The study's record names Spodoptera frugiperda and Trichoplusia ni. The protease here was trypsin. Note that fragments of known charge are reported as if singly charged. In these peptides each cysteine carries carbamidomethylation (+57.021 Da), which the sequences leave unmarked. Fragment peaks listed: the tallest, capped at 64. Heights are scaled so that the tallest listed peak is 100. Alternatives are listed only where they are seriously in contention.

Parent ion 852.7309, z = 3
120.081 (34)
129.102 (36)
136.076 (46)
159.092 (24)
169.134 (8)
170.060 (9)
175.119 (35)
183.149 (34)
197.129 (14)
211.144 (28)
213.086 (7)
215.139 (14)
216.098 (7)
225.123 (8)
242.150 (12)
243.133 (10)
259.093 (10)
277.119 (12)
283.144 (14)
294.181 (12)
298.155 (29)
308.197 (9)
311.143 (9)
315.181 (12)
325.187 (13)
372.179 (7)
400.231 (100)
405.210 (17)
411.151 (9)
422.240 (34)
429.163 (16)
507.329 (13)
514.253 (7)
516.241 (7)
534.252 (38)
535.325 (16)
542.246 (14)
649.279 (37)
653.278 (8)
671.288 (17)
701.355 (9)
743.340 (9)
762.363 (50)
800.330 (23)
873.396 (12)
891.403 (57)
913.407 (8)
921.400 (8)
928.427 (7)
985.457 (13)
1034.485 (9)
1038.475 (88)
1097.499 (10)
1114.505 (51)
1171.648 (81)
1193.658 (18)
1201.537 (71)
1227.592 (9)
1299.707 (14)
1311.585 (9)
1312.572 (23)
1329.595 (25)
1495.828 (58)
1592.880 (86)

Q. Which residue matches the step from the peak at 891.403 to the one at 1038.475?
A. The gap equals 147.072 and corresponds to phenylalanine (F), which has a residue mass of 147.068.

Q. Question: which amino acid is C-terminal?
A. Arginine, symbol R.

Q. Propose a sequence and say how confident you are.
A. WKPDSELEEIQYFELDETER
Chance of being right: 0.99
Not ruled out: nothing close

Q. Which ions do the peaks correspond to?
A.
175.12: y1+
405.21: y3+
534.25: y4+
649.28: y5+
762.36: y6+
891.40: y7+
1038.48: y8+
1201.54: y9+
1329.60: y10+
315.18: b2+
743.34: b6+
985.46: b8+
1114.51: b9+
1227.59: b10+
516.24: y4-H2O+
873.40: y7-H2O+
1311.59: y10-H2O+
1312.57: y10-NH3+
298.16: b2-NH3+
213.09: PD internal
215.14: EL-CO internal
225.12: EL-H2O internal
242.15: IQ internal
243.13: EL internal
259.09: EE internal
277.12: FE internal
372.18: ELE internal
429.16: PDSE internal
542.25: PDSEL internal
671.29: PDSELE internal
120.08: imm. F
136.08: imm. Y
159.09: imm. W

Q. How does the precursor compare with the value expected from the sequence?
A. The expected m/z is 852.7307, making the error +0.2 ppm.

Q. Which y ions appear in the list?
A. y1, y3, y4, y5, y6, y7, y8, y9 and y10.

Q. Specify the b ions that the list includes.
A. b2, b6, b8, b9 and b10.

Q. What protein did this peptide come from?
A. Serine/threonine-protein phosphatase 1 regulatory subunit 10 isoform X1 (LOC118273092, A0A9R0DW41, Spodoptera frugiperda), residues 640 to 659.